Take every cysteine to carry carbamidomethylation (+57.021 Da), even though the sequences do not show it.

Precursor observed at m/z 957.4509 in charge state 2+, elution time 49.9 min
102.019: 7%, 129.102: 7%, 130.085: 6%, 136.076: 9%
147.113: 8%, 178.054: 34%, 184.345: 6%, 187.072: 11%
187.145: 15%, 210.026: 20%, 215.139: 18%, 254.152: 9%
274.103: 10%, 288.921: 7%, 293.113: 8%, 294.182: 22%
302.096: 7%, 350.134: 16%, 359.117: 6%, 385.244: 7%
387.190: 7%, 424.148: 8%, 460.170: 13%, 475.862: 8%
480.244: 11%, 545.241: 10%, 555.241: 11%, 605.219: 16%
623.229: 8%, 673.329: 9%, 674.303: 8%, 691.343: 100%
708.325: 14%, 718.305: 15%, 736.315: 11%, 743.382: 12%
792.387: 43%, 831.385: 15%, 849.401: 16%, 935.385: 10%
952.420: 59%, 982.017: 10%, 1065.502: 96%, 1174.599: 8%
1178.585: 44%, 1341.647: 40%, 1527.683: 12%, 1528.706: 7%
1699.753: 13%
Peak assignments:
147.11 y(1) +K
294.18 y(2) +F
480.24 y(4) +GE
691.34 y(6) +PN
792.39 y(7) +T
952.42 y(8) +C
1065.50 y(9) +L
1178.59 y(10) +I
1341.65 y(11) +Y
1699.75 y(15)
215.14 b(2) +LT
387.19 b(4) +GD
736.32 b(7) +GEY
849.40 b(8) +I
129.10 y(1)-18
130.09 y(1)-17
673.33 y(6)-18
935.39 y(8)-17
254.15 b(3)-18
555.24 b(6)-18
718.31 b(7)-18
831.39 b(8)-18
187.15 a(2)
708.33 a(7)
187.07 int(GE)
274.10 int(TGD)
293.11 int(EY)
302.10 int(DGE)
350.13 int(GEY)
359.12 int(GDGE)
136.08 Imm-Y
Call: LTGDGEYILCTPNGEFK [confident]
Chemical formula: C84H128N20O29S
Calculated mass: 1912.8877 Da
Precursor mass error: -0.2 ppm
Share of listed intensity explained: 77%
Cleavages seen: 11 of 16
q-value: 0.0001
Precursor neutral mass: 1912.887 Da

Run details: The digest was prepared with trypsin. Instrument: Q Exactive, HCD.